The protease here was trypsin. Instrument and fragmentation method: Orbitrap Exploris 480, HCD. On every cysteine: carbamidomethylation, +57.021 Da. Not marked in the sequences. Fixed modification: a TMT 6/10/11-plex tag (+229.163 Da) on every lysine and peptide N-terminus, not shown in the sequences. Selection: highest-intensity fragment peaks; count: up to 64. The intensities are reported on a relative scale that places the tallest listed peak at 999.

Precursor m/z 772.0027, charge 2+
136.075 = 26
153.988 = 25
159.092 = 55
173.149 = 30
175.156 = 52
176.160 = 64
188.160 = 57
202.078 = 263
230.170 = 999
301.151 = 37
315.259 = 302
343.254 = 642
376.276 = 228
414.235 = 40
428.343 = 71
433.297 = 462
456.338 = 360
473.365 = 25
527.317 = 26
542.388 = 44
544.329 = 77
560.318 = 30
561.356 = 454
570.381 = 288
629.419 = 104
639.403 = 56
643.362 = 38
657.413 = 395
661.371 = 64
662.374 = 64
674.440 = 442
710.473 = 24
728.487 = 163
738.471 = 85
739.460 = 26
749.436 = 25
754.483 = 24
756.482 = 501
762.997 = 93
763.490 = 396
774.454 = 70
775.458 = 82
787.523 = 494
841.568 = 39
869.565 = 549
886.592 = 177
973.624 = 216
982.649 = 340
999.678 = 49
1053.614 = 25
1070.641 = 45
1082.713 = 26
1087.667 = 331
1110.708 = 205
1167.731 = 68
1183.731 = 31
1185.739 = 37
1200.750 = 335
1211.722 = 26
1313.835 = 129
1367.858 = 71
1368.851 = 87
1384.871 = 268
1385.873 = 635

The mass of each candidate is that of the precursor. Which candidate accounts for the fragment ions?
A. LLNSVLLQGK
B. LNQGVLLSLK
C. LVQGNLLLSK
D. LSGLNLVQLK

Best fit: A
The b and y ions that match come to 18 for A, 4 for B, 6 for C and 4 for D.

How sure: confident
Fragment matches:
376.276	y1
433.297	y2
561.356	y3
674.440	y4
787.523	y5
886.592	y6
973.624	y7
1087.667	y8
1200.750	y9
343.254	b1
456.338	b2
570.381	b3
657.413	b4
756.482	b5
869.565	b6
982.649	b7
1110.708	b8
1167.731	b9
1070.641	y8-NH3
1183.731	y9-NH3
639.403	b4-H2O
738.471	b5-H2O
739.460	b5-NH3
315.259	a1
428.343	a2
542.388	a3
629.419	a4
728.487	a5
841.568	a6
1082.713	a8
762.997	precursor-H2O++
763.490	precursor-NH3++
301.151	NSV internal
414.235	LNSV internal
230.170	tag ion